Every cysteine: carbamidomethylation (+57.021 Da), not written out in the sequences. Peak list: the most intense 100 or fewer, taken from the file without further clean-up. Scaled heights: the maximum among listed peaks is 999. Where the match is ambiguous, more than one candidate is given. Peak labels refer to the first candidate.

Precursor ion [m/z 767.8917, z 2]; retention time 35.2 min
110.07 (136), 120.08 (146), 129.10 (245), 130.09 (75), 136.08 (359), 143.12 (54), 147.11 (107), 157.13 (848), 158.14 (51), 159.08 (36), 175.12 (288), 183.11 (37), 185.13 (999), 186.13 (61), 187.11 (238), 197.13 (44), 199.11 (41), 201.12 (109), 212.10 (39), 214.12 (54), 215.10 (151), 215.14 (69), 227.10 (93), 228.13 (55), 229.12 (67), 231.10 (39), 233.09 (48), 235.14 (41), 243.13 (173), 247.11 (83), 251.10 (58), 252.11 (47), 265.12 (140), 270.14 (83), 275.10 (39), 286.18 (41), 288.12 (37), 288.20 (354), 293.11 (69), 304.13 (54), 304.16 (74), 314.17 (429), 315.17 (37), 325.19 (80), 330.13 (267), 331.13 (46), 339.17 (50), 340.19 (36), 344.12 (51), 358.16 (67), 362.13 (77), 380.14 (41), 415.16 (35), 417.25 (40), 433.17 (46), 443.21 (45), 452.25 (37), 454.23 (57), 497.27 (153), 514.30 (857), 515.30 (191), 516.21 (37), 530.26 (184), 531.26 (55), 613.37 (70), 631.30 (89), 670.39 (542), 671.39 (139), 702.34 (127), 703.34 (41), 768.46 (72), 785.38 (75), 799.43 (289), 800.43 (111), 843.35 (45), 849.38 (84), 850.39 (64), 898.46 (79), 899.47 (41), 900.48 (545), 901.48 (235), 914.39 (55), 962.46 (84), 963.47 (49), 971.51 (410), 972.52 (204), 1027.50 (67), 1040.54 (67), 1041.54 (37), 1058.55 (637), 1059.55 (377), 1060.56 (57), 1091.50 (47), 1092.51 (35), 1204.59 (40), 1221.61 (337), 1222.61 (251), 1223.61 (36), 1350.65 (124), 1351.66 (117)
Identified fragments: [(175.12, "y1"), (288.20, "y2"), (417.25, "y3"), (514.30, "y4"), (613.37, "y5"), (670.39, "y6"), (799.43, "y7"), (900.48, "y8"), (971.51, "y9"), (1058.55, "y10"), (1221.61, "y11"), (1350.65, "y12"), (185.13, "b2"), (314.17, "b3"), (497.27, "y4-NH3"), (1040.54, "y10-H2O"), (1204.59, "y11-NH3"), (157.13, "a2"), (286.18, "a3"), (159.08, "int(SA)"), (197.13, "int(VP)"), (199.11, "int(PE-CO)"), (215.14, "int(LQ[+0.9840]-CO)"), (227.10, "int(PE)"), (231.10, "int(TE)"), (233.09, "int(YS-H2O)"), (243.13, "int(LQ[+0.9840])"), (251.10, "int(YS)"), (265.12, "int(Q[+0.9840]Y-CO)"), (288.12, "int(TEG)"), (293.11, "int(Q[+0.9840]Y)"), (340.19, "int(PEL)"), (362.13, "int(Q[+0.9840]YS-H2O)"), (380.14, "int(Q[+0.9840]YS)"), (136.08, "Imm-Y"), (158.14, "a2 iso1"), (186.13, "b2 iso1"), (315.17, "b3 iso1"), (515.30, "y4 iso1"), (671.39, "y6 iso1"), (800.43, "y7 iso1"), (901.48, "y8 iso1"), (972.52, "y9 iso1"), (1041.54, "y10-H2O iso1"), (1059.55, "y10 iso1"), (1060.56, "y10 iso2"), (1222.61, "y11 iso1"), (1223.61, "y11 iso2"), (1351.66, "y12 iso1")]
Sequences that fit:
1. ALQ[+0.9840]YSATEGVPELR (very high)
Formula: C67H107N17O24 | Explained intensity: 72% | Protein: Aminotransferase, class I (COPRO5265_0556, B5Y814) | Location: 64-77 | Neutral mass: 1533.769 Da | Order not shown by the fragments: A1-L2

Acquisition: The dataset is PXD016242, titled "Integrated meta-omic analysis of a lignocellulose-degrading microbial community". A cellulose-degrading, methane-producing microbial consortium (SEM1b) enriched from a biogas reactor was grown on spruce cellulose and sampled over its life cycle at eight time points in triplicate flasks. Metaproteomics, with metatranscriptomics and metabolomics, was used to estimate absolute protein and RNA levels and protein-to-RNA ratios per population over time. Sample conditions: organism: SEM1b microbial consortium (Ruminiclostridium thermocellum, Coprothermobacter proteolyticus, Methanothermobacter thermautotrophicus and others); material: cells from culture; medium: spruce cellulose medium; time: 23 h. Protein digestion was performed with trypsin. Mass spectrometer: Q Exactive. Fragmentation method: HCD.